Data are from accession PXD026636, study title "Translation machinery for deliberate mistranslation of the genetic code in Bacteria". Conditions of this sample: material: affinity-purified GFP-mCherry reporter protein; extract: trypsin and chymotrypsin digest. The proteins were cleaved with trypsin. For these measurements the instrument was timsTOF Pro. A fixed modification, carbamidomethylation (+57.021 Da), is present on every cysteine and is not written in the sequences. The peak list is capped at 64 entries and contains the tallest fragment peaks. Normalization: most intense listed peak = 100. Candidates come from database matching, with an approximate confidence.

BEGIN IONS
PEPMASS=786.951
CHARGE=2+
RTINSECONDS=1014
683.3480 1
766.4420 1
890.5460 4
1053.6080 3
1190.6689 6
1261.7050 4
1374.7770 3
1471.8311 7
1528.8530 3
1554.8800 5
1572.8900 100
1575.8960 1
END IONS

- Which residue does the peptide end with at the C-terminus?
  R = arginine.

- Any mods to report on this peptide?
  No, none.

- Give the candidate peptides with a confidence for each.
  #1 TPLAHYFQLLLTR (near certain, 99%)

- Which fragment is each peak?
  890.5460,y7
1053.6080,y8
1190.6689,y9
1261.7050,y10
1374.7770,y11
1471.8311,y12
683.3480,b6
1572.8900,p

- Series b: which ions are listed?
  b6.

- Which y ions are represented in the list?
  y7, y8, y9, y10, y11 and y12.

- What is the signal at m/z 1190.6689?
  Peak at m/z 1190.6689, assigned y9: the last 9 residues (HYFQLLLTR), charge 1+.